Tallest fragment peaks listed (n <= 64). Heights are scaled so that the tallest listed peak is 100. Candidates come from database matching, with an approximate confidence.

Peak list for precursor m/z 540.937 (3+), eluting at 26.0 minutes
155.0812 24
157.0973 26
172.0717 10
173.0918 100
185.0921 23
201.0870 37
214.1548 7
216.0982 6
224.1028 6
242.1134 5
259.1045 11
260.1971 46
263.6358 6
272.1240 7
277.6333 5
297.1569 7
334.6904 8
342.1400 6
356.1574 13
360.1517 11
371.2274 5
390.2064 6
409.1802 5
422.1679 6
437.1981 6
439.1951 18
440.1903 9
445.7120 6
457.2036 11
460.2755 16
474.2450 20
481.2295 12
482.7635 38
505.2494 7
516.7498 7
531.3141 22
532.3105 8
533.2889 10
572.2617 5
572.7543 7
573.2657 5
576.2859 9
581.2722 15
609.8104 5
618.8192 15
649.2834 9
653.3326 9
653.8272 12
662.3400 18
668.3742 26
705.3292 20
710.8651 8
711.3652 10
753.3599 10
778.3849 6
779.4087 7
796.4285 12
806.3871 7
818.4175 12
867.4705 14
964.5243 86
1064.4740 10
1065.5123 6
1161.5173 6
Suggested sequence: AEPSGNTPAQHAAEIK
Reliability: 0.99
Elemental formula: C68H109N21O25
Calculated monoisotopic mass: 1619.7903 Da
Bond coverage: 11 of 15
Protein match: Extra-cytoplasmic Solute Receptor protein (bug, Q1LR19)
Location: 292-307
Species: Cupriavidus metallidurans
Measured neutral mass: 1619.789 Da
Termini: one end was not made by the enzyme
Matched peaks: 157.0973: int(PS-CO), 172.0717: int(GN), 173.0918: a2, 185.0921: int(PS), 201.0870: b2, 216.0982: int(NT), 224.1028: int(PSG-H2O), 242.1134: int(PSG), 259.1045: int(SGN), 260.1971: y2, 272.1240: int(AAE), 297.1569: int(PAQ), 334.6904: y6++, 356.1574: int(PSGN), 360.1517: int(SGNT), 371.2274: y3-H2O, 390.2064: y7-NH3++, 409.1802: int(HAAE), 457.2036: int(PSGNT), 460.2755: y4, 474.2450: y9-NH3++, 482.7635: y9++, 505.2494: int(PAQHA), 531.3141: y5, 533.2889: y10++, 572.2617: b12-H2O++, 572.7543: b12-NH3++, 576.2859: int(PAQHAA), 581.2722: b12++, 609.8104: y12-H2O++, 618.8192: y12++, 653.3326: y13-H2O++, 653.8272: y13-NH3++, 662.3400: y13++, 668.3742: y6, 710.8651: y14++, 711.3652: y14++ isotope, 779.4087: y7-NH3, 796.4285: y7, 867.4705: y8, 964.5243: y9, 1161.5173: b12

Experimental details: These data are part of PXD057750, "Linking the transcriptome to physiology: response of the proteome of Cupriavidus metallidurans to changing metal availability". Organism of origin: Cupriavidus metallidurans CH34. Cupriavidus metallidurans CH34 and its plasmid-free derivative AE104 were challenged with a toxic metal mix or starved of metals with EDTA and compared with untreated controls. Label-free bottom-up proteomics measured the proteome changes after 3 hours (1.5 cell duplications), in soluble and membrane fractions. Recorded for this sample: medium: Tris-buffered mineral salt medium with sodium gluconate. The protease used was trypsin. The instrument was Orbitrap Exploris 480, and the fragmentation method was HCD.